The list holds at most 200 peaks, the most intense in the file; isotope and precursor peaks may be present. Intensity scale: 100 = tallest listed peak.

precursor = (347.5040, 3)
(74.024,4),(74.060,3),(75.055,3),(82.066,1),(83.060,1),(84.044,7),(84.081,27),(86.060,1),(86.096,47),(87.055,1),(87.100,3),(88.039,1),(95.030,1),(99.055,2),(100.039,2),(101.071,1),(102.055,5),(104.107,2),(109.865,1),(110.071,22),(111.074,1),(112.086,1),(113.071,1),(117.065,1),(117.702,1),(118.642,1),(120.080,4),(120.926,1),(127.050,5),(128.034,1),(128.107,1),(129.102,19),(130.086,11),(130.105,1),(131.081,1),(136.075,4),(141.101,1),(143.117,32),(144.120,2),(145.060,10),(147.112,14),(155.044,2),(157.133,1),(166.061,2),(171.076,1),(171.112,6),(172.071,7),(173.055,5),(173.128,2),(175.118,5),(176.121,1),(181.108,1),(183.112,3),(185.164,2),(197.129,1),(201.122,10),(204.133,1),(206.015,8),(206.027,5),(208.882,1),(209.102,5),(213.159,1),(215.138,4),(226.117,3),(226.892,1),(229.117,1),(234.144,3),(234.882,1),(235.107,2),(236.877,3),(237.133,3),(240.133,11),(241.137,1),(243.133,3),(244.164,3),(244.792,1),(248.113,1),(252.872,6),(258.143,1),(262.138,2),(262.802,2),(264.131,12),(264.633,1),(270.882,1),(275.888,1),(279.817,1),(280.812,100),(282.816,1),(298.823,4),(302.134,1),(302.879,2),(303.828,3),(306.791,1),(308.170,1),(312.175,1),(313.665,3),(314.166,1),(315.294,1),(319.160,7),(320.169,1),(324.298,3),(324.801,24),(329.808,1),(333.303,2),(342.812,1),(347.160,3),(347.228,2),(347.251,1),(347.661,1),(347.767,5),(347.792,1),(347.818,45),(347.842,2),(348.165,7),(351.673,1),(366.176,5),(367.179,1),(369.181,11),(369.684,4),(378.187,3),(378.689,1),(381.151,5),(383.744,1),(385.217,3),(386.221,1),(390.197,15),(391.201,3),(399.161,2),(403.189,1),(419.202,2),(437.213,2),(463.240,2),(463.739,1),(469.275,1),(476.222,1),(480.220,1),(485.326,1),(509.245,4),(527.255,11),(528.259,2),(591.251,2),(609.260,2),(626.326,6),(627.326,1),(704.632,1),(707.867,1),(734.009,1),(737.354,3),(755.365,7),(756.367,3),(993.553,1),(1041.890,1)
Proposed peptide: DGIEVHAGDK (99%)
PTMs: none
Calculated monoisotopic mass: 1039.4934 Da
Precursor error: -3.1 ppm
Backbone bonds with an ion: 9 of 9
Observed mass: 1039.490 Da
Annotation: 147.112 -> y1; 74.060 -> y1^2+; 262.138 -> y2; 319.160 -> y3; 390.197 -> y4; 527.255 -> y5; 264.131 -> y5^2+; 626.326 -> y6; 313.665 -> y6^2+; 755.365 -> y7; 378.187 -> y7^2+; 463.240 -> y9^2+; 173.055 -> b2; 129.102 -> y1-H2O; 130.086 -> y1-NH3; 302.134 -> y3-NH3; 509.245 -> y5-H2O; 737.354 -> y7-H2O; 369.181 -> y7-H2O^2+; 155.044 -> b2-H2O; 88.039 -> a1; 145.060 -> a2; 258.143 -> a3; 308.170 -> VHA internal; 348.165 -> EVH-H2O internal; 366.176 -> EVH internal; 381.151 -> HAGD internal; 437.213 -> EVHA internal; 84.044 -> E-H2O immonium; 84.081 -> K-NH3 immonium; 86.096 -> L/I immonium; 102.055 -> E immonium; 110.071 -> H immonium; 87.100 -> L/I immonium 13C; 111.074 -> H immonium 13C; 130.105 -> y1-H2O 13C; 264.633 -> y5^2+ 13C; 314.166 -> y6^2+ 13C; 367.179 -> EVH internal 13C; 369.684 -> y7-H2O^2+ 13C; 378.689 -> y7^2+ 13C; 391.201 -> y4 13C; 463.739 -> y9^2+ 13C; 528.259 -> y5 13C; 627.326 -> y6 13C; 756.367 -> y7 13C

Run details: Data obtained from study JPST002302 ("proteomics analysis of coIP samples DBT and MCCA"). Species sampled: Mus musculus. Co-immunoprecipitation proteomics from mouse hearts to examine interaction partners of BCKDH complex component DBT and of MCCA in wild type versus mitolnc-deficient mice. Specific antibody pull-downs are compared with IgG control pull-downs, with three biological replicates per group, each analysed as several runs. Experimental condition: genotype: wild type; treatment: anti-DBT antibody pull-down. The protein sample was treated with trypsin for digestion. Data were collected with HCD fragmentation on Q Exactive.